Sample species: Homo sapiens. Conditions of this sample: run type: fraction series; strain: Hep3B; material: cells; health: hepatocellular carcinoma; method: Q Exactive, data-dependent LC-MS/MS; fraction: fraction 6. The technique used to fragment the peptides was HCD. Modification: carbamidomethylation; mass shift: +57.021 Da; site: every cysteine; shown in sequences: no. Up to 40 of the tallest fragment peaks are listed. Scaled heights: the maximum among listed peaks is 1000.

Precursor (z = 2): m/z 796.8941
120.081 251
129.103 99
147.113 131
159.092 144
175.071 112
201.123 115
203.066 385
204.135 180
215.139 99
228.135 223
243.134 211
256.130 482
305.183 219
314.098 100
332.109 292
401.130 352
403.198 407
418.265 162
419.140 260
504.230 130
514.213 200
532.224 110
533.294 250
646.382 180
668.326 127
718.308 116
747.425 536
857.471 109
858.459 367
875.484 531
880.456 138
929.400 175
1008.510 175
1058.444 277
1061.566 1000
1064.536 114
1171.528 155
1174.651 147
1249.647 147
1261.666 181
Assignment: SDESLWQTLDLTGK 99%
Precursor error: +0.4 ppm | Protein match: S-phase kinase-associated protein 2 (SKP2, Q13309) | Location: 132-145 | Taxon: Homo sapiens | Measured neutral mass: 1591.774 Da
Peak identities:
m/z 147.113: y1+ +K
m/z 204.135: y2+ +G
m/z 305.183: y3+ +T
m/z 418.265: y4+ +L
m/z 533.294: y5+ +D
m/z 646.382: y6+ +L
m/z 747.425: y7+ +T
m/z 875.484: y8+ +Q
m/z 1061.566: y9+ +W
m/z 1174.651: y10+ +L
m/z 1261.666: y11+ +S
m/z 203.066: b2+ +SD
m/z 332.109: b3+ +E
m/z 419.140: b4+ +S
m/z 532.224: b5+ +L
m/z 718.308: b6+ +W
m/z 129.103: y1-H2O+
m/z 857.471: y8-H2O+
m/z 858.459: y8-NH3+
m/z 314.098: b3-H2O+
m/z 401.130: b4-H2O+
m/z 514.213: b5-H2O+
m/z 929.400: b8-H2O+
m/z 175.071: a2+
m/z 504.230: a5+
m/z 201.123: int(SL)
m/z 215.139: int(TL)
m/z 159.092: imm W